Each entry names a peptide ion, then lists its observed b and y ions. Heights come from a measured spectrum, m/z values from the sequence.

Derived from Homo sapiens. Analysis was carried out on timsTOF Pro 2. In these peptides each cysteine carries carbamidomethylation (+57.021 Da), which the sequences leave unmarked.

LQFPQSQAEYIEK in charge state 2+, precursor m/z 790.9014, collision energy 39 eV
242.150 | 100 [b2+]; 389.218 | 48 [b3+]; 389.239 | 53 [y3+]; 552.303 | 81 [y4+]; 701.362 | 46 [b6+]; 752.383 | 62 [y6+]; 880.441 | 7 [y7+]; 967.473 | 31 [y8+]; 1095.532 | 17 [y9+]; 1192.563 | 47 [b10+]
1192.584 | 59 [y10+]; 1339.653 | 27 [y11+]

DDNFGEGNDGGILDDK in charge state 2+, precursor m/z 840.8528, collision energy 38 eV
231.061 | 88 [b2+]; 262.140 | 17 [y2+]; 345.104 | 45 [b3+]; 377.167 | 76 [y3+]; 490.251 | 100 [y4+]; 492.173 | 47 [b4+]; 549.194 | 49 [b5+]; 603.335 | 20 [y5+]; 660.356 | 27 [y6+]; 678.237 | 34 [b6+]
717.378 | 45 [y7+]; 735.258 | 24 [b7+]; 832.405 | 15 [y8+]; 849.301 | 27 [b8+]; 946.448 | 24 [y9+]; 964.328 | 18 [b9+]; 1003.469 | 77 [y10+]; 1078.371 | 19 [b11+]; 1132.512 | 28 [y11+]; 1189.533 | 37 [y12+]
1191.455 | 22 [b12+]; 1304.539 | 23 [b13+]; 1336.602 | 31 [y13+]; 1419.566 | 14 [b14+]; 1534.593 | 4 [b15+]

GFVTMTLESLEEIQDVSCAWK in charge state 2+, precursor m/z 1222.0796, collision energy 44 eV
404.229 | 22 [y3+]; 536.254 | 86 [b5+]; 564.260 | 36 [y4+]; 651.292 | 36 [y5+]; 750.385 | 46 [b7+]; 865.387 | 30 [y7+]; 879.428 | 57 [b8+]; 966.460 | 19 [b9+]; 993.446 | 78 [y8+]; 1079.544 | 10 [b10+]
1106.530 | 51 [y9+]; 1235.573 | 35 [y10+]; 1450.713 | 100 [b13+]

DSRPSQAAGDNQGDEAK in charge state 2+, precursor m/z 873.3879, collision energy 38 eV
347.193 | 100 [y3+]; 359.167 | 86 [b3+]; 742.348 | 60 [b7+]; 761.342 | 65 [y7+]; 813.385 | 24 [b8+]; 870.406 | 44 [b9+]; 933.391 | 58 [y9+]; 985.433 | 55 [b10+]; 1528.626 | 78 [b15+]

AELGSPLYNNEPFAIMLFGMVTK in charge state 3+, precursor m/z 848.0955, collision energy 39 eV
248.160 | 52 [y2+]; 347.229 | 38 [y3+]; 458.225 | 97 [b5+]; 478.269 | 54 [y4+]; 520.288 | 85 [y9++]; 535.291 | 47 [y5+]; 668.361 | 63 [b7+]; 677.867 | 84 [y12++]; 682.359 | 57 [y6+]; 795.443 | 55 [y7+]
831.425 | 41 [b8+]; 926.484 | 35 [y8+]; 945.468 | 67 [b9+]; 1039.568 | 24 [y9+]; 1043.031 | 100 [y18++]; 1059.510 | 56 [b10+]; 1110.605 | 37 [y10+]; 1171.600 | 43 [y21++]; 1483.769 | 8 [y13+]; 1503.711 | 19 [b14+]

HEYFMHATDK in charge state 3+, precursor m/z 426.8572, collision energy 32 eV
363.187 | 100 [y3+]; 430.172 | 62 [b3+]; 577.241 | 93 [b4+]; 708.281 | 78 [b5+]; 849.392 | 56 [y7+]

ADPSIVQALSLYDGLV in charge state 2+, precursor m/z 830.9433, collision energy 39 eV
484.240 | 100 [b5+]; 566.282 | 49 [y5+]; 583.309 | 33 [b6+]; 679.366 | 51 [y6+]; 711.367 | 38 [b7+]; 782.404 | 57 [b8+]; 879.482 | 44 [y8+]; 895.488 | 25 [b9+]; 1078.578 | 38 [y10+]; 1177.646 | 72 [y11+]